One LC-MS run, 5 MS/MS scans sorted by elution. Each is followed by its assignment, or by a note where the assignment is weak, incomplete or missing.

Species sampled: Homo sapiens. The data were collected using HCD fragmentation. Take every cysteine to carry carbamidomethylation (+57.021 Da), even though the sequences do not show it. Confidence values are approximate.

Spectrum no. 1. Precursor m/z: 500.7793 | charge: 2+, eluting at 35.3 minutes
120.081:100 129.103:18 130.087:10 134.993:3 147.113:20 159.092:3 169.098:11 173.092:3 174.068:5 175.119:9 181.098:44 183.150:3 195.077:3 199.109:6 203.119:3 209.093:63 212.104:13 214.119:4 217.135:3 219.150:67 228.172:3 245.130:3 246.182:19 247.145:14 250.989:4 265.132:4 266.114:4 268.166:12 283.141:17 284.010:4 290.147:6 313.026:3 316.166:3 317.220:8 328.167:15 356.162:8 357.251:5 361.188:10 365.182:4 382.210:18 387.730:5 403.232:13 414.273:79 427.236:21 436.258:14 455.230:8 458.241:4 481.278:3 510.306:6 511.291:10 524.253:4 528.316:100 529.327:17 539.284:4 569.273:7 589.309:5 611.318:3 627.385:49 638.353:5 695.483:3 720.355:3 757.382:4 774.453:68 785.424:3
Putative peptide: Q(deam)PFVNPAVK
Confidence: 99%
Other possibilities: none
Calculated mass: 999.5389 Da
Order not shown by the fragments: none
What each peak is: 120.081 (immonium F); 129.103 (y1-H2O); 130.087 (y1-NH3); 147.113 (y1); 169.098 (internal PA); 199.109 (a2); 209.093 (b2-H2O); 212.104 (internal NP); 214.119 (internal VN); 217.135 (internal PF-CO); 219.150 (internal FV-CO); 228.172 (y2-H2O); 245.130 (internal PF); 246.182 (y2); 247.145 (internal FV); 268.166 (internal PAV); 283.141 (internal NPA); 317.220 (y3); 356.162 (b3-H2O); 361.188 (internal FVN); 382.210 (internal VNPA); 387.730 (y7++); 414.273 (y4); 436.258 (y8++); 455.230 (b4-H2O); 458.241 (internal PFVN); 511.291 (y5-NH3); 528.316 (y5); 569.273 (b5-H2O); 627.385 (y6); 774.453 (y7)

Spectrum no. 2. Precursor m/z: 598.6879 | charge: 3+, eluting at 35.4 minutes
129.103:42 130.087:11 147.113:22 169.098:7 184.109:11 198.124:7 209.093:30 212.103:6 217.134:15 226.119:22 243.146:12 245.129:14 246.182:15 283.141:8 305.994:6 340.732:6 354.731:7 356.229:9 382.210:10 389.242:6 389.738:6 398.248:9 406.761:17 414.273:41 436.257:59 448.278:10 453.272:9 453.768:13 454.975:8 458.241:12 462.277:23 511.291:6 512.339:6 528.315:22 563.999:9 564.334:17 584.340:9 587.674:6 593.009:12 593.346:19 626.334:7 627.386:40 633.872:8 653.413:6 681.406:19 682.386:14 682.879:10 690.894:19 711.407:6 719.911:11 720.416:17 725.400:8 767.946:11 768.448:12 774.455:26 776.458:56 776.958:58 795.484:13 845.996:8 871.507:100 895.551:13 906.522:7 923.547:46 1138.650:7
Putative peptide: LKIRPVSQ(deam)PFVNPAVK
Confidence: 60%
Other possibilities: LKIRPVSQPFVNPAVK with an M+1 precursor (prob. 30%)
The 1 Da shift has two readings: isotope or deamidation.
What each peak is for the first candidate: 129.103 (y1-H2O); 130.087 (y1-NH3); 147.113 (y1); 169.098 (internal PA); 184.109 (internal NP-CO); 212.103 (internal NP); 217.134 (internal PF-CO); 245.129 (internal PF); 246.182 (y2); 283.141 (internal NPA); 382.210 (internal VNPA); 414.273 (y4); 436.257 (y8++); 458.241 (internal PFVN); 511.291 (y5-NH3); 528.315 (y5); 626.334 (internal PFVNPA); 627.386 (y6); 682.386 (b12-NH3++); 711.407 (y13-H2O++); 767.946 (y14-H2O++); 768.448 (y14-H2O++ M+1); 774.455 (y7); 871.507 (y8)

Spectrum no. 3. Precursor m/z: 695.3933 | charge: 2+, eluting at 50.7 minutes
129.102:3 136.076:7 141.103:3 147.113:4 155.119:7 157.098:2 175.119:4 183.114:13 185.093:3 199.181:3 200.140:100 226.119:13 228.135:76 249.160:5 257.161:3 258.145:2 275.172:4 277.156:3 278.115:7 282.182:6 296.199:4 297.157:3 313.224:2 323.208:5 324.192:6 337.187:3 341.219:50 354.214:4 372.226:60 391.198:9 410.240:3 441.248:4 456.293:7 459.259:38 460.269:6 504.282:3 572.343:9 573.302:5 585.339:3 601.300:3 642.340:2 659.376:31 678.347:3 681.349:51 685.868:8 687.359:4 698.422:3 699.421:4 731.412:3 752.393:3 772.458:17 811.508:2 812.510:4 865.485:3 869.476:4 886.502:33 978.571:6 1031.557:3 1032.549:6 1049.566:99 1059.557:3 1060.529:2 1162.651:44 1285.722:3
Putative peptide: NLIYNLSLSPQK
Confidence: 99%
Other possibilities: none
Calculated mass: 1388.7664 Da
Order not shown by the fragments: N1-L2
What each peak is: 129.102 (y1-H2O); 136.076 (immonium Y); 147.113 (y1); 157.098 (internal SP-CO); 185.093 (internal SP); 200.140 (a2); 226.119 (internal PQ); 228.135 (b2); 249.160 (internal IY-CO); 257.161 (y2-H2O); 258.145 (y2-NH3); 275.172 (y2); 277.156 (internal IY); 278.115 (internal YN); 313.224 (a3); 323.208 (b3-H2O); 324.192 (b3-NH3); 341.219 (b3); 354.214 (y3-H2O); 372.226 (y3); 391.198 (internal IYN); 441.248 (y4-H2O); 459.259 (y4); 504.282 (b4); 572.343 (y5); 601.300 (b5-NH3); 659.376 (y6); 731.412 (b6); 772.458 (y7); 869.476 (y8-NH3); 886.502 (y8); 1031.557 (y9-H2O); 1032.549 (y9-NH3); 1049.566 (y9); 1162.651 (y10)

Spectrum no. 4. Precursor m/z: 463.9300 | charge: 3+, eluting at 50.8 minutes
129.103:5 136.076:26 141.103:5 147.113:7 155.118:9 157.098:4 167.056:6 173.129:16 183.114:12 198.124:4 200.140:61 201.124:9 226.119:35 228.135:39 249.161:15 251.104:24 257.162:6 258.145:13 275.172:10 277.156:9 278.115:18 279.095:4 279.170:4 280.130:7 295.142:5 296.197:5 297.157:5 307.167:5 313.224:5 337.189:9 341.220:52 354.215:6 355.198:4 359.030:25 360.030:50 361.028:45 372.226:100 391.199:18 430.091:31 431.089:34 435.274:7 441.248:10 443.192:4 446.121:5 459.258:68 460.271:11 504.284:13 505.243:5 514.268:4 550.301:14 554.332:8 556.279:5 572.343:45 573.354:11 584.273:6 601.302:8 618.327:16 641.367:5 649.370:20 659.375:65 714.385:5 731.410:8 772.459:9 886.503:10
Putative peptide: NLIYNLSLSPQK
Confidence: 99%
Other possibilities: none
Calculated mass: 1388.7664 Da
Order not shown by the fragments: N1-L2
What each peak is: 129.103 (y1-H2O); 136.076 (immonium Y); 147.113 (y1); 173.129 (internal LS-CO); 183.114 (internal LS-H2O); 198.124 (internal PQ-CO); 200.140 (a2); 201.124 (internal LS); 226.119 (internal PQ); 228.135 (b2); 249.161 (internal IY-CO); 257.162 (y2-H2O); 258.145 (y2-NH3); 275.172 (y2); 277.156 (internal IY); 278.115 (internal YN); 313.224 (a3); 341.220 (b3); 354.215 (y3-H2O); 355.198 (y3-NH3); 372.226 (y3); 391.199 (internal IYN); 441.248 (y4-H2O); 459.258 (y4); 504.284 (b4); 554.332 (y5-H2O); 572.343 (y5); 601.302 (b5-NH3); 618.327 (b5); 641.367 (y6-H2O); 659.375 (y6); 714.385 (b6-NH3); 731.410 (b6); 772.459 (y7); 886.503 (y8)

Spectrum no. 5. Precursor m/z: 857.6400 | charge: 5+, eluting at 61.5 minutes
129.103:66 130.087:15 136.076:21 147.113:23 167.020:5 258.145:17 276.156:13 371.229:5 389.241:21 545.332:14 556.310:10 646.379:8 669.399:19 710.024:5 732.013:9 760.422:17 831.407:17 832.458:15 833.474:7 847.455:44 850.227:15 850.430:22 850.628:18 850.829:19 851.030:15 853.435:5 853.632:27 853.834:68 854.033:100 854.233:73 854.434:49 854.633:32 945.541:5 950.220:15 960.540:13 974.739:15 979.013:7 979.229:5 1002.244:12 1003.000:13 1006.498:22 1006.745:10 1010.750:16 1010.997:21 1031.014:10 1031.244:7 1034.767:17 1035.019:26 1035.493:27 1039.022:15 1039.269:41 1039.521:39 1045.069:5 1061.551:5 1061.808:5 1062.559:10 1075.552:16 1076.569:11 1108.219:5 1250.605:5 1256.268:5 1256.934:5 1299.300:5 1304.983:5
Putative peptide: (ac)-VKNKAEECETWIDRFRKLENALYLCDLSNTGVLEK
Confidence: 90%
Other possibilities: none
Calculated mass: 4283.1355 Da
Order not shown by the fragments: V1-D26, G31-V32
What each peak is: 129.103 (y1-H2O); 130.087 (y1-NH3); 136.076 (immonium Y); 147.113 (y1); 258.145 (y2-H2O); 276.156 (y2); 371.229 (y3-H2O); 389.241 (y3); 545.332 (y5); 646.379 (y6); 760.422 (y7); 847.455 (y8); 854.033 (parent-H2O^5); 854.233 (parent-NH3^5); 854.434 (parent-NH3^5 M+1); 854.633 (parent-NH3^5 M+2); 960.540 (y9)